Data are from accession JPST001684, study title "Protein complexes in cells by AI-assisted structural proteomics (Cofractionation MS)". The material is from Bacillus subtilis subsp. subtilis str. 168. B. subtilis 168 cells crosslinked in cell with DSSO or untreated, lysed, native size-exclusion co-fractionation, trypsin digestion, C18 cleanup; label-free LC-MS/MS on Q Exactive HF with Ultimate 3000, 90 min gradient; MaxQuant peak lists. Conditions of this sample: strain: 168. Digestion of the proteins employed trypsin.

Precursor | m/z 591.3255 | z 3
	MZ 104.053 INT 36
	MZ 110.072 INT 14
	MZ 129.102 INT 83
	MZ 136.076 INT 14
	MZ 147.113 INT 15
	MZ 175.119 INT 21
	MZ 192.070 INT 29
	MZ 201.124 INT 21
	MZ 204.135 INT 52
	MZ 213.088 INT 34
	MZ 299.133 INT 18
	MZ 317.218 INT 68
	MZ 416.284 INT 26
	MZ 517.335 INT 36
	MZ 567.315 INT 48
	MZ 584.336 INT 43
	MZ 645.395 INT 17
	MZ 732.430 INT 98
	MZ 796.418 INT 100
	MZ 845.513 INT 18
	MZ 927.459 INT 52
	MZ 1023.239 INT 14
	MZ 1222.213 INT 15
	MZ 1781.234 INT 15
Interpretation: KVLENPDMISQTVLGK
Certainty: 0.99
Calculated mass: 1770.9550 Da | Precursor error: -0.2 ppm | Matched intensity: 84% | Bonds covered: 10 of 15 | Protein: Flotillin-like protein FloA (floA, P54466) | Protein positions: 192-207 | Observed mass: 1770.955 Da
Fragment ions:
* 104.053 = imm. M
* 129.102 = y1-H2O
* 147.113 = y1
* 201.124 = internal IS
* 204.135 = y2
* 213.088 = internal PD
* 317.218 = y3
* 416.284 = y4
* 517.335 = y5
* 567.315 = b5-NH3
* 584.336 = b5
* 645.395 = y6
* 732.430 = y7
* 796.418 = b7
* 845.513 = y8
* 927.459 = b8